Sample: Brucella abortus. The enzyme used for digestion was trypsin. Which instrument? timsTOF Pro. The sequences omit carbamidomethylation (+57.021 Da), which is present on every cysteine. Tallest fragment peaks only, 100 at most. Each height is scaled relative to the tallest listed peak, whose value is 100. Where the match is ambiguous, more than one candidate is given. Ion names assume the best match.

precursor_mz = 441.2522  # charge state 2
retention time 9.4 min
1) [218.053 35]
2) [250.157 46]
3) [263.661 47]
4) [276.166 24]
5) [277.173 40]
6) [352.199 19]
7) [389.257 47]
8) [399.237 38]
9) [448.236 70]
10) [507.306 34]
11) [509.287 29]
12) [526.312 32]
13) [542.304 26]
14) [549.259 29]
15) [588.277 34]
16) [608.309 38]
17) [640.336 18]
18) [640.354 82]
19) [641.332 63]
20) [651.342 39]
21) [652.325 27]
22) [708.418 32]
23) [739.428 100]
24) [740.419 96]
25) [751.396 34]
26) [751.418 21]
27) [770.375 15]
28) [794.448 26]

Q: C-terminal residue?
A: R, that is, arginine.

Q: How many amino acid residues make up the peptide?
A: The peptide has 8 residues.

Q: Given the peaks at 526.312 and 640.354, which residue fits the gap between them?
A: The spacing comes out at 114.042. That corresponds to asparagine (N), residue mass 114.043.

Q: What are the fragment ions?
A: [(276.166, "y2 +TR"), (389.257, "y3 +L"), (526.312, "y4 +H"), (263.661, "y4++"), (640.354, "y5 +N"), (739.428, "y6 +V"), (509.287, "y4-NH3"), (352.199, "internal-HLT")]

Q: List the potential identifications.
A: AAVNHLTR
Conf.: very high

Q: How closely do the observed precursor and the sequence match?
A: Theoretical m/z 441.2512; mass error +2.2 ppm.

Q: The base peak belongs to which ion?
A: The peak at m/z 739.428 comes from y6, that is, the last 6 residues (VNHLTR), charge 1+.

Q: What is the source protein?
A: 7-alpha-hydroxysteroid dehydrogenase (BruAb1_1604, Q57BQ7), residues 164 to 171.